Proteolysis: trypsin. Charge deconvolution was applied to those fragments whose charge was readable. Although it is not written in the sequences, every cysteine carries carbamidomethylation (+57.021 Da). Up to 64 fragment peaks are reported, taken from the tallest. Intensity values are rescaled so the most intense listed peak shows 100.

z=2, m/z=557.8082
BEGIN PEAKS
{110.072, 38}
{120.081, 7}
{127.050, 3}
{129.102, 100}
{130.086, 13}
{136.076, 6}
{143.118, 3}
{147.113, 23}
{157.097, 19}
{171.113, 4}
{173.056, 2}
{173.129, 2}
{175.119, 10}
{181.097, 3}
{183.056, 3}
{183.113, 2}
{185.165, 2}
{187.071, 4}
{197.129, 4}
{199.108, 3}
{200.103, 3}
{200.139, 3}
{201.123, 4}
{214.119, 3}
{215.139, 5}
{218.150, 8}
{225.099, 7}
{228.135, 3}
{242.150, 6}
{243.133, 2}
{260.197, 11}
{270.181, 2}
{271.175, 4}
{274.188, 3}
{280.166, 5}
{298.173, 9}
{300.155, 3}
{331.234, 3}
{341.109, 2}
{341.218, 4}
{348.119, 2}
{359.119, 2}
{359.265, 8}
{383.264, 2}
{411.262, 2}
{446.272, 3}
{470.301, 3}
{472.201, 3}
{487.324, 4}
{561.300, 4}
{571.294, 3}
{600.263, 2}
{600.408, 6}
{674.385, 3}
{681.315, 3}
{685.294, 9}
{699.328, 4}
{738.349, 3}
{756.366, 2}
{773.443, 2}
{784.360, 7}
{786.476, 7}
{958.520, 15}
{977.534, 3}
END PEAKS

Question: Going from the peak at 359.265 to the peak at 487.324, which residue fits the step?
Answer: That is a gap of 128.059, so it matches glutamine (Q) (residue mass 128.059).

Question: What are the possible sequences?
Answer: GVGDGELQVIK
Match probability: 0.99

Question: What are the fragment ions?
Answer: 129.102 -> a2, 147.113 -> y1, 157.097 -> b2, 958.520 -> y9, 130.086 -> y1-NH3, 260.197 -> y2, 359.265 -> y3, 786.476 -> y7, 600.408 -> y5, 242.150 -> internal LQ, 215.139 -> internal EL-CO, 341.218 -> internal LQV, 487.324 -> y4, 187.071 -> internal GE, 200.139 -> internal QV-CO, 300.155 -> internal GEL, 228.135 -> internal QV, 214.119 -> b3, 738.349 -> b8-H2O, 470.301 -> y4-NH3, 173.056 -> internal GD, 359.119 -> internal GDGE, 243.133 -> internal EL

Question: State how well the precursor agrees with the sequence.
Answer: The mass error is -1.0 ppm, as the calculated m/z is 557.8088.

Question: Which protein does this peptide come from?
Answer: Piwi-like protein Ago3 (LOC126910677, A0A9R0ETS3, Spodoptera frugiperda), residues 772 to 782; the same sequence is also encoded elsewhere (other genes: 1).